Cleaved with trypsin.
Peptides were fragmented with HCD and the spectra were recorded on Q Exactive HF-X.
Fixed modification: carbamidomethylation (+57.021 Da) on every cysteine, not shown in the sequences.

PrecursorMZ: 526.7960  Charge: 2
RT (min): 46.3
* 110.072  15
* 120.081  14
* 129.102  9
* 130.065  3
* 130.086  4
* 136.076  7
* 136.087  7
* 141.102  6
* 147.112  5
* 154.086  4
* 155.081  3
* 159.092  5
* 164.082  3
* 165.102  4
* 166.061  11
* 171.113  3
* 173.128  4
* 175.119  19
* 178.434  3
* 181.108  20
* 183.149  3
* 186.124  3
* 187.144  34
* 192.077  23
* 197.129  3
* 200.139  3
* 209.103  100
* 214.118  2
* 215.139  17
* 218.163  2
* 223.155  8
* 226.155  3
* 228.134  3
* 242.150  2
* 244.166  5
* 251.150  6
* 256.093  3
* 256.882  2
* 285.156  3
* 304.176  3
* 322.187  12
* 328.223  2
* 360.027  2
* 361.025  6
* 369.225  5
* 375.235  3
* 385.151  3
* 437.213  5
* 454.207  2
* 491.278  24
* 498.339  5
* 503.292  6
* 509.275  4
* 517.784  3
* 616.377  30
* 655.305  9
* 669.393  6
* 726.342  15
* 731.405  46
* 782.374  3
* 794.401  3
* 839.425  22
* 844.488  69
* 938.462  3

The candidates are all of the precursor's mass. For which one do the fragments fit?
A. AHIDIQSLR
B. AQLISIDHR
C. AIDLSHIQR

A, namely AHIDIQSLR. Matches (b and y ions) = 10 for A, 2 for B and 2 for C.

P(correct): 99%
Fragment assignments:
Imm-H 110.072
y(1) 175.119
a(2) 181.108
b(2) 209.103
internal HI-CO 223.155
internal IQ 242.150
internal HI 251.150
b(3)-H2O 304.176
b(3) 322.187
y(3) 375.235
b(4) 437.213
y(8)++ 491.278
y(4) 503.292
y(5) 616.377
y(6) 731.405
y(7) 844.488